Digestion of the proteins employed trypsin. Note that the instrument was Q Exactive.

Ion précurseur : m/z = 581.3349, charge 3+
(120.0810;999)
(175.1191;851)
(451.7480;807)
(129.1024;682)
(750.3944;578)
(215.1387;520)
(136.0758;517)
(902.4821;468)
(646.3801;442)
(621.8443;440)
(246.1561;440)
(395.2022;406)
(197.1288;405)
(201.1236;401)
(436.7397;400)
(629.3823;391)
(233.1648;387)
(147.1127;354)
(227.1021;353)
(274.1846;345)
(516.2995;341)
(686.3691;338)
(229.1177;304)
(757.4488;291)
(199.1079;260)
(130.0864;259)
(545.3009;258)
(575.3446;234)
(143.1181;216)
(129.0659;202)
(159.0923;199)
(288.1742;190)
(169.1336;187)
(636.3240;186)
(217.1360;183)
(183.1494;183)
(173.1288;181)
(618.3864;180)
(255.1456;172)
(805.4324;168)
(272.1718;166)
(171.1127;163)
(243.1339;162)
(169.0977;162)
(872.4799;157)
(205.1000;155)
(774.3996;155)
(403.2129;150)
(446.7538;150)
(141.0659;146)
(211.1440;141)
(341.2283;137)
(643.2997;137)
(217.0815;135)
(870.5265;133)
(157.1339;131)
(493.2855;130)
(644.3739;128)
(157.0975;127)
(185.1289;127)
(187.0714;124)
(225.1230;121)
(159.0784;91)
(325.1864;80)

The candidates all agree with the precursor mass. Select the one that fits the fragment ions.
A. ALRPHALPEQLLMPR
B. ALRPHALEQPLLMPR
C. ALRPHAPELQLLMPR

C, which is ALRPHAPELQLLMPR. Ion matches (b and y): 12 for A, 10 for B and 15 for C.

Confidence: almost certain, 99%
Ions assigned: {"y(1)": 175.1191, "y(2)": 272.1718, "y(3)": 403.2129, "y(4)": 516.2995, "y(5)": 629.3823, "y(6)": 757.4488, "y(7)": 870.5265, "b(2)": 185.1289, "b(3)": 341.2283, "b(5)": 575.3446, "b(5)++": 288.1742, "b(6)": 646.3801, "b(8)": 872.4799, "b(8)++": 436.7397, "b(9)++": 493.2855, "y(2)-NH3": 255.1456, "a(2)": 157.1339, "a(6)": 618.3864}